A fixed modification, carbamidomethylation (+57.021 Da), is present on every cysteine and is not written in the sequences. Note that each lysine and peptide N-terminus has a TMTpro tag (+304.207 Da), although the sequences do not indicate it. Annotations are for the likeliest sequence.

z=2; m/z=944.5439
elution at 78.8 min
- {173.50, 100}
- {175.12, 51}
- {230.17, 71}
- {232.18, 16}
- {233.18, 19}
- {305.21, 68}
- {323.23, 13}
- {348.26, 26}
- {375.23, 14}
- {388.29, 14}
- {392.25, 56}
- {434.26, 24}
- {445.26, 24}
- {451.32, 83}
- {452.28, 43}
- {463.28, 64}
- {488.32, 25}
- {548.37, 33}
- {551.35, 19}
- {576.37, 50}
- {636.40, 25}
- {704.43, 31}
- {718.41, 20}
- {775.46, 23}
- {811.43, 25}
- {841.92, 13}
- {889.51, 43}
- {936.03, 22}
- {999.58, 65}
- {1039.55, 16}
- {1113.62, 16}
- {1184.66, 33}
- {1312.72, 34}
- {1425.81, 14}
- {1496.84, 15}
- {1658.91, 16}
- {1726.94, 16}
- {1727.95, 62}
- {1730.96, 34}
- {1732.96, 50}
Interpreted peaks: 175.12 is y_1, 375.23 is y_3, 488.32 is y_4, 718.41 is y_6, 999.58 is y_9, 1113.62 is y_10, 1184.66 is y_11, 1312.72 is y_12, 1425.81 is y_13, 1496.84 is y_14, 392.25 is b_1, 463.28 is b_2, 576.37 is b_3, 704.43 is b_4, 775.46 is b_5, 889.51 is b_6, 548.37 is a_3, 936.03 is p-NH3(2+), 305.21 is intact tag
Best candidate: SAIQANPALTELSLR
Match probability: 0.99
Theoretical neutral mass: 1887.0750 Da
Matched intensity: 49%
Bonds covered: 10 of 14
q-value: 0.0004
From protein: Ribonuclease inhibitor (Rnh1, P29315)
Position in protein: 45-59
Observed mass: 1887.073 Da

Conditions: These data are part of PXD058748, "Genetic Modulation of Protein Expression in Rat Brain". Organism: Rattus norvegicus. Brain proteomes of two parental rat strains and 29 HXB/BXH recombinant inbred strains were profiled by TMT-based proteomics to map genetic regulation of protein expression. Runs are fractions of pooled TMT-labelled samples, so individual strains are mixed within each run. Sample details: material: whole brain. The proteins had been digested by trypsin. Fragment spectra were generated by HCD and measured on Orbitrap Fusion.